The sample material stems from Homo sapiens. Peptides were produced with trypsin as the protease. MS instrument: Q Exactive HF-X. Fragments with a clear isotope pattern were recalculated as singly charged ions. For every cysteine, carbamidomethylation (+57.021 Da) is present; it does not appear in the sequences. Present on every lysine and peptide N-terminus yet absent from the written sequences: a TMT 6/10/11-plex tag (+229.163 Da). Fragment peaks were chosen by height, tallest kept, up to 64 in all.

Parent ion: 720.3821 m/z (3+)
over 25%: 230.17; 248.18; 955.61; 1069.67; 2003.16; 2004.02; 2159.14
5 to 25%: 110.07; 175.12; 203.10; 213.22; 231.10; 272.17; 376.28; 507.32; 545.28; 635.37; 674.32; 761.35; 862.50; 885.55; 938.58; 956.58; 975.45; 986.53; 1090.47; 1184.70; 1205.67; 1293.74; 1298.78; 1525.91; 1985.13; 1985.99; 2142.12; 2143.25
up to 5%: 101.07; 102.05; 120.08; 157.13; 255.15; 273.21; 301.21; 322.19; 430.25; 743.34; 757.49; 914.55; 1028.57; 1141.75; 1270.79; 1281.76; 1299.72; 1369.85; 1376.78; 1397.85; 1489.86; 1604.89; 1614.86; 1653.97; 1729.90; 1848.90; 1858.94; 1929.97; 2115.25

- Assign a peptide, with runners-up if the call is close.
  AEDESVDDLAQQKPR (confident, 99%)

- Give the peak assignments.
  Imm-Q at 101.07 | Imm-E at 102.05 | y1 at 175.12 | whole tag at 230.17 | y2-NH3 at 255.15 | y2 at 272.17 | a1 at 273.21 | b1 at 301.21 | b2 at 430.25 | b3 at 545.28 | b4 at 674.32 | b5-H2O at 743.34 | y4 at 757.49 | b5 at 761.35 | y5 at 885.55 | y6 at 956.58 | b7 at 975.45 | y7 at 1069.67 | b8 at 1090.47 | y8 at 1184.70 | y9 at 1299.72 | y12 at 1614.86 | y13 at 1729.90 | y14 at 1858.94 | parent at 2159.14

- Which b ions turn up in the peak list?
  b1, b2, b3, b4, b5, b7 and b8.

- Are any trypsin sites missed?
  None were missed.